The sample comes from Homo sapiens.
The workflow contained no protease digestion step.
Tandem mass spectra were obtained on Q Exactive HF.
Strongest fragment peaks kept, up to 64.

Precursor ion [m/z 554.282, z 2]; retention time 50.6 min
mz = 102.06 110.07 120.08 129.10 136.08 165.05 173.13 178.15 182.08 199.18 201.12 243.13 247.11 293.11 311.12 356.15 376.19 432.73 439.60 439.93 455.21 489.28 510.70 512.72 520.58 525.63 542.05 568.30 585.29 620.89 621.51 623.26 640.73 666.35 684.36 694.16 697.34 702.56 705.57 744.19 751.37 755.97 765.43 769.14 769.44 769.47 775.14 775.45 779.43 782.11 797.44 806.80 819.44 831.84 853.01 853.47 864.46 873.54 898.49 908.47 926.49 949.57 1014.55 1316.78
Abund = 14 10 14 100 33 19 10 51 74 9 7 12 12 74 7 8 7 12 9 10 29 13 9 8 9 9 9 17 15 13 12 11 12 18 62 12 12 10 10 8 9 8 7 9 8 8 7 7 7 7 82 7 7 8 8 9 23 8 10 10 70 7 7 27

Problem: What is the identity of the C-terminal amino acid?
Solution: Tyrosine, symbol Y.

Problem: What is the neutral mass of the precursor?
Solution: From (m/z − 1.00728) × 2 we get 1106.549 Da.

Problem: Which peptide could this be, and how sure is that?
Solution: KTPEEVIEY
Confidence: very strong, 99%
Lower-ranked matches: -

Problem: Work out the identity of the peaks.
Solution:
102.06,imm E
136.08,imm Y
182.08,y1
293.11,y2-H2O
311.12,y2
356.15,int(PEE)
455.21,int(PEEV)
568.30,int(PEEVI)
585.29,b5
666.35,b6-H2O
684.36,b6
697.34,int(PEEVIE)
779.43,b7-H2O
797.44,b7
898.49,a8
908.47,b8-H2O
926.49,b8